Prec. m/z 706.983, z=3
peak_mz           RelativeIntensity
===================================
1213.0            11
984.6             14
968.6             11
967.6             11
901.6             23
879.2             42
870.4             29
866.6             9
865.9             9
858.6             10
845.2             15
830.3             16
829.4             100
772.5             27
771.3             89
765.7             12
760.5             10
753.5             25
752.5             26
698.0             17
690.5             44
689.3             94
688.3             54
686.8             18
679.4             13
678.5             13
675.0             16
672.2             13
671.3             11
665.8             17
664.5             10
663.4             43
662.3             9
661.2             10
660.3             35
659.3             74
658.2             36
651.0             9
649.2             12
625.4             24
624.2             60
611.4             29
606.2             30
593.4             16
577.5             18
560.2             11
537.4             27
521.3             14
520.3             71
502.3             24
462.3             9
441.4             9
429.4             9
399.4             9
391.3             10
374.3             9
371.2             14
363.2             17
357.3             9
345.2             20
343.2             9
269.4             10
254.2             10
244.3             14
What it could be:
  DSC[Carbamidomethyl]VGADDRSWVFSYAQR, probability 90%
Modified residues: carbamidomethylation on C3 | Theoretical neutral mass: 2117.9225 Da | Intensity explained: 32% | Cleavages seen: 8 of 17 | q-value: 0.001 | Organism: Mus musculus | Observed mass: 2117.927 Da
Labelled peaks: 269.4 -> y4 2+; 363.2 -> b3; 374.3 -> y3; 462.3 -> b4; 537.4 -> y4; 606.2 -> y5-H2O; 624.2 -> y5; 665.8 -> b12-H2O 2+; 675.0 -> b12 2+; 765.7 -> y12 2+; 771.3 -> y6; 772.5 -> y6 M+1; 829.4 -> y14 2+; 870.4 -> y7; 879.2 -> y15 2+

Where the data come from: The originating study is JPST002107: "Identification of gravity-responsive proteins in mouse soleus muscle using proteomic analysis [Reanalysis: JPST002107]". The origin of the sample is Mus musculus. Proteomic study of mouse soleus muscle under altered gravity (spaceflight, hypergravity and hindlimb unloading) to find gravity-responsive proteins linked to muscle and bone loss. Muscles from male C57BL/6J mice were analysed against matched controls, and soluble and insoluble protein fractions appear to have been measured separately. Sample details: strain: C57BL/6J; material: soleus muscle; treatment: spaceflight. Protein digestion was performed with trypsin. Instrument = LTQ Orbitrap Elite. Fragment m/z values are accurate only to about 0.5.